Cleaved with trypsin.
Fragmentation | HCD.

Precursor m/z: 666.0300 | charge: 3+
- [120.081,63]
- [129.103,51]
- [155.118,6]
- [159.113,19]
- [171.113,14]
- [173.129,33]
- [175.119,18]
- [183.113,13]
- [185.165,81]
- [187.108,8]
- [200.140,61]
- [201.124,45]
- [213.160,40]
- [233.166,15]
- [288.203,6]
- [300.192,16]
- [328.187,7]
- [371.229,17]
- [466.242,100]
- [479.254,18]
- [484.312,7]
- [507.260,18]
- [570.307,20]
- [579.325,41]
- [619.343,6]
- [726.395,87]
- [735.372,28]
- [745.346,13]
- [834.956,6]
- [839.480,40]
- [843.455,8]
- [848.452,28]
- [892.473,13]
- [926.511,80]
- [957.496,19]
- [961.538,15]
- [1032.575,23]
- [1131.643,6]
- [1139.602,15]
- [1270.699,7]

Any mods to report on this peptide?
No, nothing to report.

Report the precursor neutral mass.
Neutral mass: 1995.068 Da; formula: (m/z − 1.00728) × 3.

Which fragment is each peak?
ion	m/z
y1 +R	175.12
y4 +GSF	466.24
y5 +L	579.33
y6 +F	726.40
y7 +I	839.48
y8 +S	926.51
y15++	834.96
y16++ +D	892.47
b2 +VL	213.16
b3 +D	328.19
b8	843.46
b9 +N	957.50
b9++	479.25
b12 +LSI	1270.70
b11-H2O	1139.60
b11-H2O++	570.31
a2	185.17
a3	300.19
int LG	171.11
int LS-CO	173.13
int LS-H2O	183.11
int LS	201.12
imm F	120.08

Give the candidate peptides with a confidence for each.
1. VLDSKTAQNLSIFLGSFR	highly likely, 90%

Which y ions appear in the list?
y1, y4, y5, y6, y7, y8, y15 and y16.

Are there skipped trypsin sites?
No cut occurred after K5, so the count is 1.

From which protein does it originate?
Protein diaphanous homolog 1 (DIAPH1, O60610), residues 851 to 868.

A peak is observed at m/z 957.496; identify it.
m/z: 957.496 | Ion: b9 | Description: the first 9 residues (VLDSKTAQN), charge 1+